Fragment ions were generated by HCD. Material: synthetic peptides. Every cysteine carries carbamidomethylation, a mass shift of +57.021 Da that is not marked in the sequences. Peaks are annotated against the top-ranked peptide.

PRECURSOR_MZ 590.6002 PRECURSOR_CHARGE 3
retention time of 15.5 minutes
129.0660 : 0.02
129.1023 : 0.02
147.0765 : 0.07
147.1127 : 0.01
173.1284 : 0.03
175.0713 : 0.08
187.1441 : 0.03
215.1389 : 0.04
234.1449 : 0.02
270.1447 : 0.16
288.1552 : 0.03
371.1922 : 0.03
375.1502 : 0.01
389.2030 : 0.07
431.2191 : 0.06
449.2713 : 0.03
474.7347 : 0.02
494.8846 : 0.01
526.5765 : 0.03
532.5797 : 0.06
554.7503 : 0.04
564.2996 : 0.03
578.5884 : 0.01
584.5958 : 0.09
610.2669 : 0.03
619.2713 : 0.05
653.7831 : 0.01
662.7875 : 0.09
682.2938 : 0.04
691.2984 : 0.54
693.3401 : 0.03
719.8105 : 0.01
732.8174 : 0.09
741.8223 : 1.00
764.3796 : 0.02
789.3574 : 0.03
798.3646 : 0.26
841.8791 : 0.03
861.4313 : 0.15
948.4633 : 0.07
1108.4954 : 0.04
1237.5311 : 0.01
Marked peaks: 129.10 y1-H2O, 147.08 a2, 147.11 y1, 175.07 b2, 187.14 internal IT-CO, 215.14 internal IT, 234.14 y2, 270.14 b3-H2O, 288.16 b3, 371.19 b4-H2O, 375.15 internal TGSE, 389.20 b4, 431.22 y8++, 449.27 y4, 474.73 y9++, 494.88 y14+++, 532.58 y15+++, 554.75 y10++, 564.30 y5, 584.60 precursor-H2O+++, 610.27 y11-H2O++, 619.27 y11++, 653.78 y12-H2O++, 662.79 y12++, 682.29 y13-H2O++, 691.30 y13++, 693.34 y6, 732.82 y14-H2O++, 741.82 y14++, 764.38 y7, 789.36 y15-H2O++, 798.36 y15++, 841.88 y16++, 861.43 y8, 948.46 y9, 1108.50 y10, 1237.53 y11
What it could be:
#1 SSITGSECSPAEDSKSK: almost certain
Formula: C69H116N20O32S
Monoisotopic mass: 1768.7785 Da
Precursor neutral mass: 1768.779 Da
Stretches of unproven order: S14-K15